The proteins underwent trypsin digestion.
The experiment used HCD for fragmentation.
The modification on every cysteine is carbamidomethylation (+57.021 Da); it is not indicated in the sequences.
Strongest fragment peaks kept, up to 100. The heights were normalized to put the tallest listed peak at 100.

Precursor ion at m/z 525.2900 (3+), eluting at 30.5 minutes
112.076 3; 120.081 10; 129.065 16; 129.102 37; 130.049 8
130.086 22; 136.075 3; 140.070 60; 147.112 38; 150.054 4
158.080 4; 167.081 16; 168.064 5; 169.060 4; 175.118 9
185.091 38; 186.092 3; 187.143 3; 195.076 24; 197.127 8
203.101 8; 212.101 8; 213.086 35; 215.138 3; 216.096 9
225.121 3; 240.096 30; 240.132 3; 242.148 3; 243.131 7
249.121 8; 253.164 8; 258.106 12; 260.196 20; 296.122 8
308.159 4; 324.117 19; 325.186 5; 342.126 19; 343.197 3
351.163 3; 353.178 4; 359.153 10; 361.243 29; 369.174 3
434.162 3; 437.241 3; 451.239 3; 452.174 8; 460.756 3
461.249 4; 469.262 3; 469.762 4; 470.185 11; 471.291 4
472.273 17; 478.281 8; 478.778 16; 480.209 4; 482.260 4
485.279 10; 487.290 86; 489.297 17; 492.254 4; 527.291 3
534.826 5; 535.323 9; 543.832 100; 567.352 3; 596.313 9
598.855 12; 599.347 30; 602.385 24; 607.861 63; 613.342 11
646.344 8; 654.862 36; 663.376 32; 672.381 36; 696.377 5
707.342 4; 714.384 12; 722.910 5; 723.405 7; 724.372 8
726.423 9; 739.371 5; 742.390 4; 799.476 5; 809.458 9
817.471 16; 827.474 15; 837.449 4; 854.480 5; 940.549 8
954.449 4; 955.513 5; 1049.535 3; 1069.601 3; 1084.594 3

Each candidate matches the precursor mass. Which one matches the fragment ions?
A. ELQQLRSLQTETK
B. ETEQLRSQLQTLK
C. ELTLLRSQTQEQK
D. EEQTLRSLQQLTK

The answer is B.

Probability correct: 90%
Marked peaks: y1-H2O = 129.10; y1-NH3 = 130.09; y1 = 147.11; int TL-CO = 187.14; int TL-H2O = 197.13; a2 = 203.10; b2-H2O = 213.09; int TL = 215.14; int SQ = 216.10; int EQ-H2O = 240.10; int QL = 242.15; int EQ = 258.11; y2 = 260.20; int LQT-H2O = 325.19; b3-H2O = 342.13; int LQT = 343.20; int TEQ = 359.15; y3 = 361.24; b4-H2O = 470.19; y4-H2O = 471.29; y4-NH3 = 472.27; y8-H2O 2+ = 478.28; y8-NH3 2+ = 478.78; int QLRS = 485.28; y8 2+ = 487.29; y4 = 489.30; int EQLR = 527.29; y9-H2O 2+ = 534.83; y9-NH3 2+ = 535.32; y9 2+ = 543.83; y10-H2O 2+ = 598.86; y10-NH3 2+ = 599.35; y5 = 602.39; y10 2+ = 607.86; y11-H2O 2+ = 663.38; y11 2+ = 672.38; y12 2+ = 722.91; y12 2+ 13C = 723.41; b6-H2O = 739.37; y7 = 817.47; b8-H2O = 954.45